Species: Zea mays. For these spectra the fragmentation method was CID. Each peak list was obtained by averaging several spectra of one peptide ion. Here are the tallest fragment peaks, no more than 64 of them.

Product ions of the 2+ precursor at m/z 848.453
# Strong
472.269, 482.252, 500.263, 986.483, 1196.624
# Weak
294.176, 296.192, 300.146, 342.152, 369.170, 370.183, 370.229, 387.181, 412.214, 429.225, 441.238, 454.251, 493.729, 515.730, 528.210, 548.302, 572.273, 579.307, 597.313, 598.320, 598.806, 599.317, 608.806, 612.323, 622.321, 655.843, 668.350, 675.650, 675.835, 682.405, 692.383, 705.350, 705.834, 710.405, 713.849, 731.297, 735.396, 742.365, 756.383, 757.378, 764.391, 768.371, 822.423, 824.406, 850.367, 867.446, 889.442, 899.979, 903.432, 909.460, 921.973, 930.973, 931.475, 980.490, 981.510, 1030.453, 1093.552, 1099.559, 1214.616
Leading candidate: LADSLPLPFETAFFK (prob. 99%)
Modifications: none | Calculated mass: 1694.8920 Da | Matched intensity: 50% | Cleavages seen: 10 of 14
Labelled peaks:
y10: 1196.62
b5: 500.26
a5: 472.27
b5-H2O: 482.25
y8: 986.48
b4-H2O: 369.17
b4: 387.18
y10(2+) iso1: 599.32
y10(2+): 598.81
b7-H2O: 692.38
y9: 1099.56
b3: 300.15
b6: 597.31
a7: 682.41
b6-H2O: 579.31
b7: 710.41
y2: 294.18
y7: 889.44
y6: 742.37
y3: 441.24
y13(2+): 756.38